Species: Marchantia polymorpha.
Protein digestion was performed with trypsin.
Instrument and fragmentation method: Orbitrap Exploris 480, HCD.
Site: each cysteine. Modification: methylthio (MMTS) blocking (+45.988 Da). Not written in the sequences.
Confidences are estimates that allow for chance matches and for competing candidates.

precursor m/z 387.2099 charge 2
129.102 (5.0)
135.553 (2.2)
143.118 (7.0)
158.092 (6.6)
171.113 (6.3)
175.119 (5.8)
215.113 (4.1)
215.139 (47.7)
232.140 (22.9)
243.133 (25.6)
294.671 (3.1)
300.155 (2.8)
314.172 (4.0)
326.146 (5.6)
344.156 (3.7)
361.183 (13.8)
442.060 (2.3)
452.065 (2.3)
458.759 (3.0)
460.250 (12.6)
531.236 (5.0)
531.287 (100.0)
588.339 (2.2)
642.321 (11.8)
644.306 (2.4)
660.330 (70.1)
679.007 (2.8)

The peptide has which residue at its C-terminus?
Arginine, symbol R.

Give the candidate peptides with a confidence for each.
1. IEAVEGR: 0.90
2. LEAVEGR: 0.10
The sequence fits with Ile and with Leu.

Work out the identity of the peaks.
175.12 y1
232.14 y2
361.18 y3
460.25 y4
531.29 y5
660.33 y6
243.13 b2
314.17 b3
158.09 y1-NH3
215.11 y2-NH3
344.16 y3-NH3
642.32 y6-H2O
215.14 a2
143.12 AV-CO internal
171.11 AV internal
300.16 EAV internal